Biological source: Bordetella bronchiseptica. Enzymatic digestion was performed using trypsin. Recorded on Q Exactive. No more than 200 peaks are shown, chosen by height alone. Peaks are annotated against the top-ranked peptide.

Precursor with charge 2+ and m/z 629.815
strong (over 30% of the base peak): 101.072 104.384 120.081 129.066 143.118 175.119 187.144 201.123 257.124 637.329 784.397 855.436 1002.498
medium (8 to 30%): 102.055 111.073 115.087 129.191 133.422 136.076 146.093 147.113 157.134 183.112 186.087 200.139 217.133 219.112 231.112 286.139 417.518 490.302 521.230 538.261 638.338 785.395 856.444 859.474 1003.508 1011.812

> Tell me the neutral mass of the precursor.
The neutral mass is 1257.615 Da, from (m/z − 1.00728) × 2.

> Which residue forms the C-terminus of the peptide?
R, that is, arginine.

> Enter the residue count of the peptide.
11 residues.

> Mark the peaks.
175.119 = y1, 538.261 = y4, 637.329 = y5, 784.397 = y6, 855.436 = y7, 1002.498 = y8, 129.066 = b2, 257.124 = b3, 521.230 = y4-NH3, 101.072 = a2, 183.112 = internal VT-H2O, 186.087 = internal GQ, 201.123 = internal VT, 219.112 = internal FA, 120.081 = Imm-F, 638.338 = y5 iso1, 785.395 = y6 iso1, 856.444 = y7 iso1, 1003.508 = y8 iso1

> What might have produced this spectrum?
AGQFAFVTFDR
Conf.: 99%

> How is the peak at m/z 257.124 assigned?
m/z 257.124 is b3: the first 3 residues (AGQ), charge 1+.

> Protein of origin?
Ferric reductase-like transmembrane component (L490_1565, A0ABR4RDD6), residues 253 to 263.

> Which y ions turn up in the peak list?
y1, y4, y5, y6, y7 and y8.

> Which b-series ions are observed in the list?
b2 and b3.